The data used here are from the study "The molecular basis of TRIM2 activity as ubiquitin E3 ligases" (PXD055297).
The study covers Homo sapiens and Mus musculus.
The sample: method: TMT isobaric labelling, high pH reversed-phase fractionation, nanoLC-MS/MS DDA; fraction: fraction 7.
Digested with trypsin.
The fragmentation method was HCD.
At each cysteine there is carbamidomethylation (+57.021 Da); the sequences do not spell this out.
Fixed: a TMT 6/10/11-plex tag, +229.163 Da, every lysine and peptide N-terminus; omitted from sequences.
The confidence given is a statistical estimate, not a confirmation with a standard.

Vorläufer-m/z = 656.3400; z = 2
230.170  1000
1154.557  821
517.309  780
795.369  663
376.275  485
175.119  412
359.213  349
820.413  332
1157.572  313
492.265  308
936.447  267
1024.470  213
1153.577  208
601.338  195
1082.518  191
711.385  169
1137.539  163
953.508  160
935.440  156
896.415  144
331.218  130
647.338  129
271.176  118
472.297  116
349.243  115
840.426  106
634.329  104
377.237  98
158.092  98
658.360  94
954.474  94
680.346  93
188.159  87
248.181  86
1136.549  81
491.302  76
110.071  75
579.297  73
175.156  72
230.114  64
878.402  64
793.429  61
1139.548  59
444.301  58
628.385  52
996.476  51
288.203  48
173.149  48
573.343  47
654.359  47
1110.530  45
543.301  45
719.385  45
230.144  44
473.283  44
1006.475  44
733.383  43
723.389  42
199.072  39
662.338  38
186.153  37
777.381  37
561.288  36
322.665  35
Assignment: FWDM[+15.9949]AQLR (0.70); else FDWM[+15.9949]AQLR (0.25)
Neutral mass: 1310.665 Da
Fragment annotation for the first candidate: 158.092: y1-NH3; 175.119: y1; 230.170: cleaved tag; 271.176: y2-NH3; 288.203: y2; 349.243: a1; 377.237: b1; 634.329: y5; 647.338: parent-H2O++; 878.402: b5-H2O; 896.415: b5; 935.440: y7; 996.476: a6; 1006.475: b6-H2O; 1024.470: b6